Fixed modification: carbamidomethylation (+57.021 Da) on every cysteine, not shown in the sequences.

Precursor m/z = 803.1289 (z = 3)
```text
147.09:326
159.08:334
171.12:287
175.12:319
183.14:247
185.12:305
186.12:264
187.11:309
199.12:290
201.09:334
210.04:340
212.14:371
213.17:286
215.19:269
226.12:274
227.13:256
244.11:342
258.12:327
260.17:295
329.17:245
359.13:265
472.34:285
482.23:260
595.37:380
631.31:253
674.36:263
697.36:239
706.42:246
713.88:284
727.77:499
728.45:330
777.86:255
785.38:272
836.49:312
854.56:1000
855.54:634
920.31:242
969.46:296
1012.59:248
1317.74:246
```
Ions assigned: 147.09 -> y1, 260.17 -> y2, 187.11 -> y3^2, 472.34 -> y4, 854.56 -> y8, 920.31 -> y17^2, 258.12 -> b3, 359.13 -> b4, 706.42 -> b7, 631.31 -> b12^2, 1317.74 -> b13, 727.77 -> b14^2, 777.86 -> b15^2, 836.49 -> y8-H2O, 855.54 -> y8 iso1
Peptide: SGLTPLHLVAQE[+14.0157]GHVPVADVLIK (confidence 80%)

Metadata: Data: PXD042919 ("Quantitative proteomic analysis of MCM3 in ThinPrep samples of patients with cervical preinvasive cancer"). The sample was prepared from Homo sapiens. Enzyme: trypsin. Fragment tolerance: 0.5 m/z.